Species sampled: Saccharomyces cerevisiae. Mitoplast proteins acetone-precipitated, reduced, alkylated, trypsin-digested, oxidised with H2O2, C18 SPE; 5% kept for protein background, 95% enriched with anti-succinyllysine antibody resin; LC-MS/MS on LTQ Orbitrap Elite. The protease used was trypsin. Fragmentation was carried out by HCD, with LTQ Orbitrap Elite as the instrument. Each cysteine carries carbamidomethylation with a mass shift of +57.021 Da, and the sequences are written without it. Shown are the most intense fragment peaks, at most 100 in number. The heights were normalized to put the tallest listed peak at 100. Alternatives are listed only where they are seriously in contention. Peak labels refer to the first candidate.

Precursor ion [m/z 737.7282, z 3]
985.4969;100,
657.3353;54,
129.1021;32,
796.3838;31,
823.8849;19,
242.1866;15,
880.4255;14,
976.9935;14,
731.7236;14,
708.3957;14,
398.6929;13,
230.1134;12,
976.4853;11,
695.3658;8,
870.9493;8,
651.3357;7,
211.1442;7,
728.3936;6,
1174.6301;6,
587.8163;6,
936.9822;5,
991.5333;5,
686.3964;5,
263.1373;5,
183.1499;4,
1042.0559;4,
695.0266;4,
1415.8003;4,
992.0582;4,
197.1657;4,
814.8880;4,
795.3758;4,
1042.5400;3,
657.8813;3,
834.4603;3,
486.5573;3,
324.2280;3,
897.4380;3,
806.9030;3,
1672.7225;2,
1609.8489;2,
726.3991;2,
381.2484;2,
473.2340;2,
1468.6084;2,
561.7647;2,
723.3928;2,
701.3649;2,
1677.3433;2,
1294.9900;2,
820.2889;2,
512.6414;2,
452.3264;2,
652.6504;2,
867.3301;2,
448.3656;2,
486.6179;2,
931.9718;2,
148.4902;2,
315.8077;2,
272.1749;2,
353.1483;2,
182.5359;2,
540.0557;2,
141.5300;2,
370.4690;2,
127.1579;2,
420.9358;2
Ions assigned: {"y2+ +PN": 230.1134, "y4+ +DK": 473.2340, "y7+ +PPE": 796.3838, "y7++": 398.6929, "y8+ +T": 897.4380, "y14++": 795.3758, "y15++ +G": 823.8849, "y16++ +L": 880.4255, "y17++ +L": 936.9822, "y18++ +P": 985.4969, "y18+++": 657.3353, "y19++ +I": 1042.0559, "y19+++": 695.0266, "b2+ +KI": 242.1866, "b4+ +PL": 452.3264, "b12++": 657.8813, "b13+ +T": 1415.8003, "b13++": 708.3957, "b18++": 991.5333, "y15-H2O++": 814.8880, "y18-H2O++": 976.4853, "y18-NH3++": 976.9935, "parent-H2O+++": 731.7236, "int IP-CO": 183.1499, "int IP": 211.1442, "int IPL": 324.2280, "int PLLG": 381.2484, "y19+++ iso1": 695.3658}
Top candidate: KIPLLGPTLEDHTPPEDKPN - 0.99
Modified residues: none
Chemical formula: C99H159N25O32
Intensity explained: 72%
Cleavages seen: 10 of 19
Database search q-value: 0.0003
Residues whose order the peaks leave open: P7-H12, P14-E16, D17-K18, P19-N20